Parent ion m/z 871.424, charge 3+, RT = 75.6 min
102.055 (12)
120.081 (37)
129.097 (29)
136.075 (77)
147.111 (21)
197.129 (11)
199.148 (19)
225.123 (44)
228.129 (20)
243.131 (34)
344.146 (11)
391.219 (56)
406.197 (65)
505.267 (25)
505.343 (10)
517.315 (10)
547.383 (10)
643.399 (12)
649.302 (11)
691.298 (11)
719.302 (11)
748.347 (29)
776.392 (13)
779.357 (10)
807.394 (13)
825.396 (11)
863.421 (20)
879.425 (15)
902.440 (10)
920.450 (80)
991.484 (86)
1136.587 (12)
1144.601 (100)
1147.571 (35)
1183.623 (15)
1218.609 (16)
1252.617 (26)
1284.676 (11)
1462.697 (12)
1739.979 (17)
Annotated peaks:
ion	m/z
a1	102.055
immonium F	120.081
immonium Y	136.075
y1	147.111
b2-H2O	225.123
b2	243.131
VDE internal	344.146
b3	406.197
b4	505.267
b6	748.347
y6	776.392
y7	863.421
y8-H2O	902.440
y8	920.450
y9	991.484
y11	1147.571
y12	1218.609
y14	1462.697
Suggested sequence: [Acetyl]-SIYVNEFVGVDEAGVAGSEQQPFK
How sure: 99%
Chemical formula: C117H174N28O40
Calculated mass: 2611.2442 Da
Bond coverage: 12 of 23
Measured neutral mass: 2611.250 Da
Order taken from the database: S1-I2, N5-E6, F7-V10, D11-E12, G14-V15, E19-F23

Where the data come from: The digest was prepared with trypsin.